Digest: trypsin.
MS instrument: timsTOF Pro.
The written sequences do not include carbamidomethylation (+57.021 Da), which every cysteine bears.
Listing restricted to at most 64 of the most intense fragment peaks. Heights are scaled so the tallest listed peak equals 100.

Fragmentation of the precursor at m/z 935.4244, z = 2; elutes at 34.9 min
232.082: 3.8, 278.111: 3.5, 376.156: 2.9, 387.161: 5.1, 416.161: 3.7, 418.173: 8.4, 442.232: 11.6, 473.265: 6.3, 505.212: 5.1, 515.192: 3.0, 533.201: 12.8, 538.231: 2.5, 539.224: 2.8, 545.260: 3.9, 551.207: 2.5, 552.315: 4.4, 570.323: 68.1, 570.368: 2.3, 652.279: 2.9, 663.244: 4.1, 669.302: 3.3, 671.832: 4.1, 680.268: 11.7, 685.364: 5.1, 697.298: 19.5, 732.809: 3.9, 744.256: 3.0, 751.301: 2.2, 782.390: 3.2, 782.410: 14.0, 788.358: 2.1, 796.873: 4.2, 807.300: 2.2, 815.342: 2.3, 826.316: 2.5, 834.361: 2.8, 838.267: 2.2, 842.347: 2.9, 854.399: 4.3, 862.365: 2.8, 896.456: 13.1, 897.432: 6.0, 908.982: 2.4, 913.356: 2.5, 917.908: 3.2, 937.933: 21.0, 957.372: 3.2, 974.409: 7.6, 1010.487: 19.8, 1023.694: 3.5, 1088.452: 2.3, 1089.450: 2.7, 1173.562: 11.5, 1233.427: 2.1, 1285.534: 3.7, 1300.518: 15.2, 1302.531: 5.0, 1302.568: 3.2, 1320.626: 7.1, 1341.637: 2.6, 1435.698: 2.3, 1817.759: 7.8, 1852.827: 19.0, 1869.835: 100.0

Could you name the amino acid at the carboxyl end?
That is lysine (K).

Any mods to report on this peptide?
Negative.

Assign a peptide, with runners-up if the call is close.
YNSANFYNNPDPPQTK (confident, 99%)

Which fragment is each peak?
- 570.32: y5
- 1010.49: y9
- 697.30: b6
- 1300.52: b11
- 782.41: y7
- 896.46: y8
- 533.20: b5-NH3
- 680.27: b6-NH3
- 1173.56: y10
- 418.17: b4-H2O
- 974.41: b8
- 1320.63: y11
- 473.27: y4
- 387.16: int NSAN
- 685.36: y6
- 552.32: y5-H2O
- 796.87: y14++
- 278.11: b2
- 669.30: a6
- 957.37: b8-NH3
- 842.35: b7-H2O
- 539.22: int NFYN
- 1089.45: b9 isotope
- 1088.45: b9
- 788.36: y14-NH3++

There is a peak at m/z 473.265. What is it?
The ion at m/z 473.265 is y4, corresponding to the last 4 residues (PQTK), charge 1+.

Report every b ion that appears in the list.
b2, b6, b8, b9 and b11.